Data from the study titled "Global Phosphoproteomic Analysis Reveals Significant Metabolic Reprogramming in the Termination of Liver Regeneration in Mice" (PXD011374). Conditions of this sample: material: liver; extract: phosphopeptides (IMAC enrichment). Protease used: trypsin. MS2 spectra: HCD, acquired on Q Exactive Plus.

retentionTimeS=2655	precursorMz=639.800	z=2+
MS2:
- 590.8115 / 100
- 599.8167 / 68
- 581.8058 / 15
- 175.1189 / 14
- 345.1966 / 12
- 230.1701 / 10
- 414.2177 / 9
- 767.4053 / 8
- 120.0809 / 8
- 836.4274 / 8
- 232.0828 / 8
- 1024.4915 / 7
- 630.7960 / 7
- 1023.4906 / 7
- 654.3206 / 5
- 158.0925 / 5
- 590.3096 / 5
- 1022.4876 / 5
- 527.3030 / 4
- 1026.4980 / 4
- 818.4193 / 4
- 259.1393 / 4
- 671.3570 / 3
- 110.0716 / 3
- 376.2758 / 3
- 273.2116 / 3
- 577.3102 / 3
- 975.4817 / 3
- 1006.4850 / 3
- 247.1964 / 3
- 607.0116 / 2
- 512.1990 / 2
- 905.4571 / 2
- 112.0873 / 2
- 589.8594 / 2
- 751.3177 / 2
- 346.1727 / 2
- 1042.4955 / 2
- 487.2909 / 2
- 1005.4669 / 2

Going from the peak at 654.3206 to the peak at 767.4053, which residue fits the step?
It works out to 113.0847, which fits leucine or isoleucine (L/I) (residue mass 113.0841).

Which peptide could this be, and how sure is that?
[TMT6plex]-DS[Phospho]LGSFSTR
Match probability: 0.99
Other possibilities: none

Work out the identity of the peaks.
imm. R-NH3 (112.09) | imm. F (120.08) | y1-NH3 (158.09) | y1 (175.12) | intact tag (230.17) | y2-NH3 (259.14) | b1 (345.20) | y3-NH3 (346.17) | b2-H3PO4 (414.22) | b2 (512.20) | b3-H3PO4 (527.30) | precursor-H3PO4²⁺ (590.81) | precursor-H2O²⁺ (630.80) | y6 (654.32) | b5-H3PO4 (671.36) | b5-H2O (751.32) | y7 (767.41) | b6-H3PO4 (818.42) | y8-H3PO4 (836.43) | b7-H3PO4 (905.46)

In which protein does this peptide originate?
182 kDa tankyrase-1-binding protein (Tnks1bp1, P58871), residues 865 to 873.

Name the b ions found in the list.
b1 and b2.

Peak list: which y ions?
y1, y6 and y7.